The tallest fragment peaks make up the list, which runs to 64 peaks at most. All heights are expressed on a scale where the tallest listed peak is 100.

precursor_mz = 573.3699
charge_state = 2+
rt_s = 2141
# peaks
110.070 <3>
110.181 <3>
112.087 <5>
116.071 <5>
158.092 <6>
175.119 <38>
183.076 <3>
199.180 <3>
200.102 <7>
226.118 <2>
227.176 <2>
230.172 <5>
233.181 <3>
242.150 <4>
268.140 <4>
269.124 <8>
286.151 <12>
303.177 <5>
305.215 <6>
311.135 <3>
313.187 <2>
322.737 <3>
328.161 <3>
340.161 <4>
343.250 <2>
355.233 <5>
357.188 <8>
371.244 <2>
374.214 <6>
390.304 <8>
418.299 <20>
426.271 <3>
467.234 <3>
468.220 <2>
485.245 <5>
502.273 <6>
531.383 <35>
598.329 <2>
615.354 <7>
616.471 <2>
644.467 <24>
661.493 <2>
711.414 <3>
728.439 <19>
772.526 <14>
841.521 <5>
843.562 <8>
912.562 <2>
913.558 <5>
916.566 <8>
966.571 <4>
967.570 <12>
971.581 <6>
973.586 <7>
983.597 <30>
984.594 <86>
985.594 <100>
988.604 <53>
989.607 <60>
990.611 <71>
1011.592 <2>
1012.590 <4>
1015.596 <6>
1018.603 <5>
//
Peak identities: 175.119 -> y1 +R; 303.177 -> y2 +Q; 374.214 -> y3 +A; 502.273 -> y4 +Q; 615.354 -> y5 +I; 728.439 -> y6 +L; 418.299 -> b1 +[TMTpro]-I; 531.383 -> b2 +L; 644.467 -> b3 +I; 772.526 -> b4 +Q; 843.562 -> b5 +A; 158.092 -> y1-NH3; 286.151 -> y2-NH3; 357.188 -> y3-NH3; 485.245 -> y4-NH3; 598.329 -> y5-NH3; 711.414 -> y6-NH3; 390.304 -> a1; 616.471 -> a3; 313.187 -> int IQA; 328.161 -> int QAQ; 355.233 -> int LIQ; 426.271 -> int LIQA; 112.087 -> immonium R-NH3; 305.215 -> tag ion
Peptide: [TMTpro]-ILIQAQR
Certainty: 0.85
Could also be: [TMTpro]-ILLQAQR - 0.10
Calculated monoisotopic mass: 1144.7253 Da
Error: -0.0 ppm
Observed mass: 1144.725 Da
Order not fixed by the main ion series: none

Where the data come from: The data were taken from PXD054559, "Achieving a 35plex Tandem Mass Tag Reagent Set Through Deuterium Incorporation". This sample is of Homo sapiens origin. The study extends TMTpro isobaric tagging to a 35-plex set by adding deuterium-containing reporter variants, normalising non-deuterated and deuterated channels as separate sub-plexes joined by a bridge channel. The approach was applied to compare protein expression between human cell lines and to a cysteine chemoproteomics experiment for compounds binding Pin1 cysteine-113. Sample details: material: cells. Digest: trypsin. Tandem mass spectra were obtained by HCD.